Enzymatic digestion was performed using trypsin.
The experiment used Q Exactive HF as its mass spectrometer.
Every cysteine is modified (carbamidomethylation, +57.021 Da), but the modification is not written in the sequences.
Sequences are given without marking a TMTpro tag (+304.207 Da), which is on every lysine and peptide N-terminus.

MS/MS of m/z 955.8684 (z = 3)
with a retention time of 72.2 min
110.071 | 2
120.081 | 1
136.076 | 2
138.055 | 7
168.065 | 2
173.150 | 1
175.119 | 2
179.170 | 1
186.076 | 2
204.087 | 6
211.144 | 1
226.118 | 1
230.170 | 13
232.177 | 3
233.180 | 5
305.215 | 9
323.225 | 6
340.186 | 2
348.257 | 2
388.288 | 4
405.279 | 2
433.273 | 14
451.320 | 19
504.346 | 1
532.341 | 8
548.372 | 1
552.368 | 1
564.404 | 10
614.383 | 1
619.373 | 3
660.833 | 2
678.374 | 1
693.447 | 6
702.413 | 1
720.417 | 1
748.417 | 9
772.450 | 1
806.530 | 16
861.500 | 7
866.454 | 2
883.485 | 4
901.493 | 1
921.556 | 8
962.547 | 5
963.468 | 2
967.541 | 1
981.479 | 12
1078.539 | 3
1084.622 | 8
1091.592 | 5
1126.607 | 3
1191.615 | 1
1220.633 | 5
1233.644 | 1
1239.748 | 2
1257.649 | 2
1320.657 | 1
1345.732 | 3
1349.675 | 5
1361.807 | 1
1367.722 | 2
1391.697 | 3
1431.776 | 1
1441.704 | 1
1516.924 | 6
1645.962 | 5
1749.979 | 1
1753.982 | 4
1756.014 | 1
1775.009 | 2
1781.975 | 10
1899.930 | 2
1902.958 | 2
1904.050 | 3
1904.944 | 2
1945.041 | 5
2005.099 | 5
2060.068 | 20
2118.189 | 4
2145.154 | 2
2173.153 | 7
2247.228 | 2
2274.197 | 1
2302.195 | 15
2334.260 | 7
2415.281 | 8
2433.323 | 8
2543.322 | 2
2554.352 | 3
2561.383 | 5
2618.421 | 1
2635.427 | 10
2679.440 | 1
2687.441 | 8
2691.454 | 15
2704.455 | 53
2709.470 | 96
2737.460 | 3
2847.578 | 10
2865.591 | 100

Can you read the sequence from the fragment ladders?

At charge 3+, a precursor m/z of 955.8684 gives a neutral mass of 2864.583 Da.

Beginning at water plus a proton (19.018), read the y ions from the C-terminus:
y1 451.320: +432.302 = K(+304.21)
y2 564.404: +113.084 = L/I
y3 693.447: +129.043 = E
y4 806.530: +113.083 = L/I
y5 921.556: +115.026 = D
y6 1084.622: +163.066 = Y
y7 1516.924: +432.302 = K(+304.21)
y8 1645.962: +129.038 = E
y9 1775.009: +129.047 = E
y10 1904.050: +129.041 = E
y11 2005.099: +101.049 = T
y12 2118.189: +113.090 = L/I
y13 2247.228: +129.039 = E
y14 2334.260: +87.032 = S
y15 2433.323: +99.063 = V
From the end of the y ladder to the whole peptide (MH+): 432.27 = Q with the terminal +304.21

b series, N-terminal end first, starting from the mass of a proton (1.007):
b1 433.273: +432.266 = Q with the terminal +304.21
b2 532.341: +99.068 = V
b3 619.373: +87.032 = S
b4 748.417: +129.044 = E
b5 861.500: +113.083 = L/I
b6 962.547: +101.047 = T
b7 1091.592: +129.045 = E
b8 1220.633: +129.041 = E
b9 1349.675: +129.042 = E
b10 1781.975: +432.300 = K(+304.21)
b11 1945.041: +163.066 = Y
b12 2060.068: +115.027 = D
b13 2173.153: +113.085 = L/I
b14 2302.195: +129.042 = E
b15 2415.281: +113.086 = L/I
Mass difference, last b ion to MH+ minus H2O: 432.30 = K(+304.21)

Matched to QVSELTEEEKYDLELK, 2864.584 Da calc. The ladders do not distinguish L from I.

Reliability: very high, 99%
Annotation:
mz,ion
136.08,immonium Y
305.22,cleaved tag
405.28,a1
433.27,b1
451.32,y1
504.35,a2
532.34,b2
564.40,y2
619.37,b3
693.45,y3
720.42,a4
748.42,b4
806.53,y4
861.50,b5
921.56,y5
962.55,b6
1084.62,y6
1091.59,b7
1220.63,b8
1349.68,b9
1516.92,y7
1645.96,y8
1753.98,a10
1775.01,y9
1781.98,b10
1904.05,y10
1945.04,b11
2005.10,y11
2060.07,b12
2118.19,y12
2145.15,a13
2173.15,b13
2247.23,y13
2274.20,a14
2302.20,b14
2334.26,y14
2415.28,b15
2433.32,y15
2865.59,prec